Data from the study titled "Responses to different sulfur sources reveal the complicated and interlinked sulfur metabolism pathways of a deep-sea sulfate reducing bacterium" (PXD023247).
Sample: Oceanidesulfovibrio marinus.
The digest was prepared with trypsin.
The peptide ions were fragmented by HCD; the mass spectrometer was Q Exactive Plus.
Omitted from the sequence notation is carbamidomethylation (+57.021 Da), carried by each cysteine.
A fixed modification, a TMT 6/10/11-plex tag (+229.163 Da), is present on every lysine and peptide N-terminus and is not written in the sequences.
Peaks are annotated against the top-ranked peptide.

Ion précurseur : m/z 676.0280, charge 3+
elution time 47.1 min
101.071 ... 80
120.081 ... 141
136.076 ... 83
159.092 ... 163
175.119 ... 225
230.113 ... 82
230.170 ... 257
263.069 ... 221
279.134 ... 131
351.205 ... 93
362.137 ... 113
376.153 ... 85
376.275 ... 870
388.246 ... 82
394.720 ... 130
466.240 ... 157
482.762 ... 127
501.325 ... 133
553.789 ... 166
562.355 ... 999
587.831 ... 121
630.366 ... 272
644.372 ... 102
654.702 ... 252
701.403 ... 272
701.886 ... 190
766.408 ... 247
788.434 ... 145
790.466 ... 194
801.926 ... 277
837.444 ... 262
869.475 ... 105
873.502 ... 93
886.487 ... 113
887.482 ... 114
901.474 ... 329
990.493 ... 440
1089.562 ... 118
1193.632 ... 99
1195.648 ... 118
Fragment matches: y1 (376.275), y2 (562.355), y4 (790.466), b3 (501.325), b4 (630.366), b5 (701.403), b6 (788.434), b8 (990.493), b9 (1089.562), y5-CH4SO (873.502), internal M[+15.9949]D (263.069), internal DVM[+15.9949] (362.137), internal M[+15.9949]DL (376.153), immonium W (159.092), intact tag (230.170)
Candidates:
1. SLAEASSDVM[+15.9949]DLWK: 0.99
Modifications: oxidation on M10; Molecular formula: C83[13C]8H146N18[15N]2O29S; Monoisotopic mass: 2025.0494 Da; Intensity explained: 53%; Bonds covered: 9 of 13; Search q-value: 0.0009; Precursor neutral mass: 2025.062 Da